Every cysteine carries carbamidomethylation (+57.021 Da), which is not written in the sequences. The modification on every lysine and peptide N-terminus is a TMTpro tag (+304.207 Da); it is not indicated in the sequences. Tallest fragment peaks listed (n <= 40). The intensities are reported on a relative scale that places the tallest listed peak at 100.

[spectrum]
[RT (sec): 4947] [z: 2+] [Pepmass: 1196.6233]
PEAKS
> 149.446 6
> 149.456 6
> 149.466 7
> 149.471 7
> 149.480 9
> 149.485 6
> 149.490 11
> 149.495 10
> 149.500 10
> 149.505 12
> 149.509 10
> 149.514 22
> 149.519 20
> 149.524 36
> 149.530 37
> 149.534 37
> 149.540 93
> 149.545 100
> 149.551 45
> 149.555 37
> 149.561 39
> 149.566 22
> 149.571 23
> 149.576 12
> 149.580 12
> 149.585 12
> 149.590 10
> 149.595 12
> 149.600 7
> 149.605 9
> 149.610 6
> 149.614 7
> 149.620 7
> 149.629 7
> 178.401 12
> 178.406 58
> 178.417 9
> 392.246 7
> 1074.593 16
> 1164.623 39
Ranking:
1. SISM(ox)TTFTEPEVVFLQSR - possible, 60%
Fragment matches: b1 = 392.246, y9 = 1074.593, precursor-64^2 = 1164.623

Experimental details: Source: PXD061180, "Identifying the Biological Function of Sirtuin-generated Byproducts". The analysed material came from Homo sapiens. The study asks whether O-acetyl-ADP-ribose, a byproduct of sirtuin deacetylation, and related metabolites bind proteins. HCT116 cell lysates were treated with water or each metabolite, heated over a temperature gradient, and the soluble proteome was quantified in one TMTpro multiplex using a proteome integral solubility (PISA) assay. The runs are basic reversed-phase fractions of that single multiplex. Recorded for this sample: strain: HCT116; material: cell lysate; extract: soluble fraction after 48-58 °C heat gradient; multiplexed treatments: water control, O-acetyl-ADP-ribose, ADP-ribose, nicotinamide, NAD, AMP (1 mM each). Protease for the digest: trypsin. These are HCD spectra acquired on Orbitrap Fusion Lumos.